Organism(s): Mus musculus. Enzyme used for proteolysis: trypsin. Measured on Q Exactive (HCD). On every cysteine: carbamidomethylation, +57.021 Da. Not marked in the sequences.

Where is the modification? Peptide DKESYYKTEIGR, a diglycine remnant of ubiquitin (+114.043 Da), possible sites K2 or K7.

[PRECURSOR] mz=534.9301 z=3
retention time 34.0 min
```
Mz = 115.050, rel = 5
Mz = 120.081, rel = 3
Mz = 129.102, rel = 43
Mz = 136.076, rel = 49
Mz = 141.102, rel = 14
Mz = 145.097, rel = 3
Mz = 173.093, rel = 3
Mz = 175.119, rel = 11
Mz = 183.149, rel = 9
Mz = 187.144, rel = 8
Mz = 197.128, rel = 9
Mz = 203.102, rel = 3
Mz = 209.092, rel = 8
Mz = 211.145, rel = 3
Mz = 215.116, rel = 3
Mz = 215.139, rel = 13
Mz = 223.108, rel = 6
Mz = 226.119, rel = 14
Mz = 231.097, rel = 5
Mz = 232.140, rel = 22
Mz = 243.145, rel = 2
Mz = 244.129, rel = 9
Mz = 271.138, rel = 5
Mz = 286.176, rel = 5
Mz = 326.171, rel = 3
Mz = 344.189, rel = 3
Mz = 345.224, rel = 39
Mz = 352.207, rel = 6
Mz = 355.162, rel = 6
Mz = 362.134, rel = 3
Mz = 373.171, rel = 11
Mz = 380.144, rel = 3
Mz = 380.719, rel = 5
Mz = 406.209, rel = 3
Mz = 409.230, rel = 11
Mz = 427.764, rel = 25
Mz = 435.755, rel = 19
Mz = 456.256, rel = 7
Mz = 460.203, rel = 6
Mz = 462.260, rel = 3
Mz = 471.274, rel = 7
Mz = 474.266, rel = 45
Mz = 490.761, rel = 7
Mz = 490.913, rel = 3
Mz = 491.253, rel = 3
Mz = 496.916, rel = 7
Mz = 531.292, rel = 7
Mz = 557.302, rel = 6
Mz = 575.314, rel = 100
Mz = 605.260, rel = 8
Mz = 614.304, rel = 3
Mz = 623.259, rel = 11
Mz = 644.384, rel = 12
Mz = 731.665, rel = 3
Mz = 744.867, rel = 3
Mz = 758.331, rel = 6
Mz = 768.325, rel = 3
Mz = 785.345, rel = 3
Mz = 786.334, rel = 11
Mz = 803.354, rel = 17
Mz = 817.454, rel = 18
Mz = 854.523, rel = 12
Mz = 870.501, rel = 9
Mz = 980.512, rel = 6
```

Modified at K7: DKESYYK[+114.0429]TEIGR. Localization to K7 is in line with b(3) at 373.171, y(6)^2 at 409.230 and y(6) at 817.454; localization to K2 is not.

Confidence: secure
Ion assignments: Imm-Y = 136.076 | y(1) = 175.119 | internal-TE-CO = 203.102 | y(2)-NH3 = 215.116 | b(2)-H2O = 226.119 | internal-TE = 231.097 | y(2) = 232.140 | b(2) = 244.129 | y(3) = 345.224 | b(3)-H2O = 355.162 | internal-ESY-H2O = 362.134 | b(3) = 373.171 | internal-ESY = 380.144 | internal-YK[+114.0429] = 406.209 | y(6)^2 = 409.230 | y(4)-H2O = 456.256 | b(4) = 460.203 | y(4) = 474.266 | y(7)^2 = 490.761 | y(5)-H2O = 557.302 | y(5) = 575.314 | b(5)-H2O = 605.260 | a(6) = 758.331 | b(6)-H2O = 768.325 | b(6) = 786.334 | y(6) = 817.454 | y(7) = 980.512